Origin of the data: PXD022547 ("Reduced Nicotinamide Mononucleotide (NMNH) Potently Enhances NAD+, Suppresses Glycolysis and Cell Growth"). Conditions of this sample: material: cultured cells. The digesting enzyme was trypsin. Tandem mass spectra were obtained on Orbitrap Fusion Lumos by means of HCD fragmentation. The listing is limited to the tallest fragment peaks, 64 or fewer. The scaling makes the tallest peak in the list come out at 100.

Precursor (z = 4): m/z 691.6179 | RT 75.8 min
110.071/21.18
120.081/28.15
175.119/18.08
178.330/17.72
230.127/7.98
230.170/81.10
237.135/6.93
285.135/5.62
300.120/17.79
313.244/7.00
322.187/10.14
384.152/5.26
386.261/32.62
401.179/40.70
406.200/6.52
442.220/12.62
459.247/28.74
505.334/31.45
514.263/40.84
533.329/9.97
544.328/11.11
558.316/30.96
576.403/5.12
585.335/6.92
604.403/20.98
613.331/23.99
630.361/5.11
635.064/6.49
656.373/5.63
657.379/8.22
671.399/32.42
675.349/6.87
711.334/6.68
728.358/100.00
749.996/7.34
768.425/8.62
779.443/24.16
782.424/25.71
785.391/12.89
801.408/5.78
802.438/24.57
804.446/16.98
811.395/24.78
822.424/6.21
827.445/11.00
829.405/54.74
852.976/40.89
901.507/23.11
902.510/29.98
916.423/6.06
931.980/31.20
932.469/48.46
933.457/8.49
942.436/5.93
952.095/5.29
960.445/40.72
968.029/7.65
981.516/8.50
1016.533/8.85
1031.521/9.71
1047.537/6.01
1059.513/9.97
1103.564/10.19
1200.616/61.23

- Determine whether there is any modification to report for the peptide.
  Yes, the following: a TMT 6/10/11-plex tag on K11.

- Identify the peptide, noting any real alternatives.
  - REDIVDTMVFK(tmt)PSDVMLVHFR (99%)

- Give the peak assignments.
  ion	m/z
b6	728.358
intact tag	230.170
y10	1200.616
b7	829.405
y12++	852.976
b4	514.263
b8	960.445
b3	401.179
y5	671.399
int(FK(tmt))	505.334
b14++	931.980
y4	558.316
y13++	902.510
y3	459.247
immonium F	120.081
b11++	782.424
b7-H2O	811.395
y6	802.438
y11++	779.443
b5	613.331
y7	901.507
immonium H	110.071
int(VFK(tmt))	604.403
y1	175.119
int(PSD)	300.120
y3-NH3	442.220
y9	1103.564
y2	322.187
b9	1059.513
a9	1031.521
y8	1016.533
b15++	981.516
int(K(tmt)PSD)	657.379
y3++	230.127
y14++	968.029
int(VH)	237.135
a5	585.335
b6-NH3	711.334
b7-H2O++	406.200
b8-H2O	942.436
a7	801.408
int(HF)	285.135
b3-NH3	384.152

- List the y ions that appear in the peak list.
  y1, y2, y3, y4, y5, y6, y7, y8, y9, y10, y11, y12, y13 and y14.

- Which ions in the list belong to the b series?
  b3, b4, b5, b6, b7, b8, b9, b11, b14 and b15.